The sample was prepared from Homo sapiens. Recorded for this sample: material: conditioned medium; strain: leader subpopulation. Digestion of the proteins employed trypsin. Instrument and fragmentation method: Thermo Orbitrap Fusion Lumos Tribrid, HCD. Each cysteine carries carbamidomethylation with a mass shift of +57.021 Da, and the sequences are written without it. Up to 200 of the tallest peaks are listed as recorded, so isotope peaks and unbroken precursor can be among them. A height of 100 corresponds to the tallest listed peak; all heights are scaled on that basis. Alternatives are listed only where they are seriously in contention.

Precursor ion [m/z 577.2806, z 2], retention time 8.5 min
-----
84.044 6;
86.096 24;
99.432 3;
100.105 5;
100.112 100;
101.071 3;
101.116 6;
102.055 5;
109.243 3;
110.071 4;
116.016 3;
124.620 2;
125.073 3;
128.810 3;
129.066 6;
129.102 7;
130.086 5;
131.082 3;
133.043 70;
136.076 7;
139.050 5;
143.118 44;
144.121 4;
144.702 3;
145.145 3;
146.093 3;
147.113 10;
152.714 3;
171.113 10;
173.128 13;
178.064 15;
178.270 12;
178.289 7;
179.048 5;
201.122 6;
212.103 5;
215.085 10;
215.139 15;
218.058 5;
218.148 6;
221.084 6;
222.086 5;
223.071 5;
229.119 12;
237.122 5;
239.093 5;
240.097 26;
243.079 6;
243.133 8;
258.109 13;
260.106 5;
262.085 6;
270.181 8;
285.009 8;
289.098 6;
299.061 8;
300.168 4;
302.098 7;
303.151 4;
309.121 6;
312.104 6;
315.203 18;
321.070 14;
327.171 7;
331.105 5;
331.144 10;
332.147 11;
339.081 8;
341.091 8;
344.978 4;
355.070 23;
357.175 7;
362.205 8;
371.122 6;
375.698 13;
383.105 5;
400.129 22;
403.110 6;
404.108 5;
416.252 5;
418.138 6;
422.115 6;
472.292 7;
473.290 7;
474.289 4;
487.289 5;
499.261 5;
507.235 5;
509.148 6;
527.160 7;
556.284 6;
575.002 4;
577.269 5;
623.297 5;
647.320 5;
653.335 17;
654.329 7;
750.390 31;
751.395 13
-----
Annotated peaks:
147.113,y1 +K
218.148,y2 +A
315.203,y3 +P
416.252,y4 +T
487.289,y5 +A
647.320,y6 +C
243.133,b2 +LE
129.102,y1-H2O
130.086,y1-NH3
201.122,y2-NH3
215.139,a2
84.044,immonium E-H2O
86.096,immonium L/I
102.055,immonium E
133.043,immonium C(cam)
136.076,immonium Y
Sequences that fit:
1. LETYCATPAK	0.90
PTMs: only the fixed ones
Formula: C50H80N12O17S
Monoisotopic mass: 1152.5485 Da
Share of listed intensity explained: 22%
Taxon: Homo sapiens
Measured neutral mass: 1152.547 Da
Specificity: one end was not made by the enzyme
Order not shown by the fragments: L1-E2, T3-Y4